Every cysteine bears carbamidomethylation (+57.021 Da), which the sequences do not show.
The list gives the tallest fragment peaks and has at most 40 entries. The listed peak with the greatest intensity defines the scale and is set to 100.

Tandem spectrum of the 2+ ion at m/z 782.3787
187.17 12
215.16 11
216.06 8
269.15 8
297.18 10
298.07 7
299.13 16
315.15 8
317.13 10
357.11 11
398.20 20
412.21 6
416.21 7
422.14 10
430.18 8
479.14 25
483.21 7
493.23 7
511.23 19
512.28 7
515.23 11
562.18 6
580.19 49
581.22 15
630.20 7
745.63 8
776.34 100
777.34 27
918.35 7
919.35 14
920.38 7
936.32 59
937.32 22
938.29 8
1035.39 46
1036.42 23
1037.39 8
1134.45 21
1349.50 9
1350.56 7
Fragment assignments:
  776.34 y7
  936.32 y8
  580.19 y5
  1035.39 y9
  777.34 y7 iso1
  479.14 y4
  1036.42 y9 iso1
  937.32 y8 iso1
  1134.45 y10
  511.23 b6-H2O
  581.22 y5 iso1
  919.35 y8-NH3
  187.17 a2
  215.16 b2
  422.14 y3
  1349.50 y13
  430.18 b5
  918.35 y8-H2O
  920.38 y8-NH3 iso1
  512.28 b6-H2O iso1
  1350.56 y13 iso1
  562.18 y5-H2O
  412.21 b5-H2O
Ranked matches:
* LTGGTVVCPVTGCDK [99%]
Modified residues: only the fixed ones | Theoretical neutral mass: 1562.7433 Da | Precursor mass error: -0.3 ppm | Intensity explained: 76% | Bonds covered: 8 of 14 | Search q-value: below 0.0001 | Protein: Vitamin K epoxide reductase (Tery_0104, Q11A69) | Protein positions: 37-51 | Organism: Trichodesmium erythraeum | Neutral mass: 1562.743 Da | Order not shown by the fragments: L1-T2, G3-T5, P9-V10, C13-K15

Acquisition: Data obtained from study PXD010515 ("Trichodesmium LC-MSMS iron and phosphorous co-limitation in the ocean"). The sample under study is from Trichodesmium erythraeum IMS101. Sample details: strain: IMS101. The sample was digested using trypsin. Acquisition was done on Orbitrap Fusion. Fragment masses are of low resolution, good to about 0.5 m/z.